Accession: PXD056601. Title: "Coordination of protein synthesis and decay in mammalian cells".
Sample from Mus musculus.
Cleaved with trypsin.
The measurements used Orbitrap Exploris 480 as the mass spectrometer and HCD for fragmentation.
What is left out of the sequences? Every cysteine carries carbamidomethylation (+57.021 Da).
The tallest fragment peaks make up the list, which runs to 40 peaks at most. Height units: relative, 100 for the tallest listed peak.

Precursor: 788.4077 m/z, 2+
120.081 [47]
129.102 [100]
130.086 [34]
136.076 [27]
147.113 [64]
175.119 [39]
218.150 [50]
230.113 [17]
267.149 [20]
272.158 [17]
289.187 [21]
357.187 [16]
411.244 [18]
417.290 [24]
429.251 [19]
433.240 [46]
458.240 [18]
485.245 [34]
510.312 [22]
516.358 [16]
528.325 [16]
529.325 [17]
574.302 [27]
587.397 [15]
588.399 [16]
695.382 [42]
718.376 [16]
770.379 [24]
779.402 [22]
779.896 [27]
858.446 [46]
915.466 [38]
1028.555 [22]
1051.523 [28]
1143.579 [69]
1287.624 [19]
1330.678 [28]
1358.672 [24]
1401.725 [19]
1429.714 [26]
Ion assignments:
y_1-H2O 129.10
y_1-NH3 130.09
imm. Y 136.08
y_1 147.11
y_2 218.15
internal-SAA 230.11
y_3-NH3 272.16
y_3 289.19
b_3 357.19
y_5 433.24
b_8++ 458.24
b_4 485.25
b_6 695.38
y_8 718.38
precursor-H2O++ 779.40
precursor-NH3++ 779.90
b_7 858.45
b_8 915.47
b_9 1028.56
b_10 1143.58
b_12 1287.62
a_13 1330.68
b_13 1358.67
b_14 1429.71
Peptide: RAEQPLYGLDGSAAK - 99%
Molecular formula: C68H110N20O23
Calculated mass: 1574.8053 Da
Precursor mass error: -2.8 ppm
Bonds covered: 10 of 14
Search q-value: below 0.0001
Source protein: Serine/threonine-protein kinase tousled-like 2 (Tlk2, O55047)
Residues: 91-105
Precursor neutral mass: 1574.801 Da
Order not shown by the fragments: R1-E3, P5-L6, G11-S12